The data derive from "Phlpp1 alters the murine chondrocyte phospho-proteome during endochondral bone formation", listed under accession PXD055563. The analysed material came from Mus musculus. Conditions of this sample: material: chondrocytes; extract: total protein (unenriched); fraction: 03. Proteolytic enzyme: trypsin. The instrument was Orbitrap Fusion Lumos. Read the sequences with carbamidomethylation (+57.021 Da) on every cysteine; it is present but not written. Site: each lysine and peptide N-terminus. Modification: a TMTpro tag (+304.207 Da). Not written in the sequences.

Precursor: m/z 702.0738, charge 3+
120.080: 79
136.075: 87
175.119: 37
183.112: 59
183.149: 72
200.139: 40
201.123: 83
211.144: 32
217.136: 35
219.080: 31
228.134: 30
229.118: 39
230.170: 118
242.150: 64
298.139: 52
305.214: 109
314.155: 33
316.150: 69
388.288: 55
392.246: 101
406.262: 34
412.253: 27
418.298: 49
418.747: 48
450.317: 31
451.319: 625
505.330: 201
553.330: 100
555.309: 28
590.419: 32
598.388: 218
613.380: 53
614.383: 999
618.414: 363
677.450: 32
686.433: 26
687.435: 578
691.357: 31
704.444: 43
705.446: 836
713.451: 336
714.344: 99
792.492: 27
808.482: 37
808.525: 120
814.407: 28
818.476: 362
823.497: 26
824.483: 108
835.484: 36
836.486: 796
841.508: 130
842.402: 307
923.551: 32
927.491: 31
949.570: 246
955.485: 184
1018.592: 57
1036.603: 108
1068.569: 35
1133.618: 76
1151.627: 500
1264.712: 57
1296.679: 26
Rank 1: TFCQ[+0.9840]LILDPIFK
Conf.: 98%
Modifications: deamidation on Q4
Elemental formula: C87[13C]14H160N16[15N]4O25S
Monoisotopic mass: 2103.1935 Da
Share of listed intensity explained: 21%
Bond coverage: 9 of 11
Species: Mus musculus
Measured neutral mass: 2103.200 Da
Order not fixed by the main ion series: C3-Q4, P9-I10
Fragment matches:
120.080: 79 <imm. F>
136.075: 87 <n/a>
175.119: 37 <n/a>
183.112: 59 <n/a>
183.149: 72 <n/a>
200.139: 40 <n/a>
201.123: 83 <n/a>
211.144: 32 <n/a>
217.136: 35 <n/a>
219.080: 31 <n/a>
228.134: 30 <n/a>
229.118: 39 <n/a>
230.170: 118 <n/a>
242.150: 64 <n/a>
298.139: 52 <n/a>
305.214: 109 <cleaved tag>
314.155: 33 <n/a>
316.150: 69 <n/a>
388.288: 55 <n/a>
392.246: 101 <n/a>
406.262: 34 <b1>
412.253: 27 <n/a>
418.298: 49 <n/a>
418.747: 48 <n/a>
450.317: 31 <n/a>
451.319: 625 <y1>
505.330: 201 <n/a>
553.330: 100 <b2>
555.309: 28 <n/a>
590.419: 32 <n/a>
598.388: 218 <y2>
613.380: 53 <n/a>
614.383: 999 <n/a>
618.414: 363 <n/a>
677.450: 32 <n/a>
686.433: 26 <n/a>
687.435: 578 <n/a>
691.357: 31 <n/a>
704.444: 43 <n/a>
705.446: 836 <n/a>
713.451: 336 <n/a>
714.344: 99 <n/a>
792.492: 27 <n/a>
808.482: 37 <n/a>
808.525: 120 <y4>
814.407: 28 <a4>
818.476: 362 <n/a>
823.497: 26 <n/a>
824.483: 108 <n/a>
835.484: 36 <n/a>
836.486: 796 <n/a>
841.508: 130 <n/a>
842.402: 307 <b4>
923.551: 32 <y5>
927.491: 31 <a5>
949.570: 246 <n/a>
955.485: 184 <b5>
1018.592: 57 <n/a>
1036.603: 108 <n/a>
1068.569: 35 <b6>
1133.618: 76 <n/a>
1151.627: 500 <n/a>
1264.712: 57 <n/a>
1296.679: 26 <b8>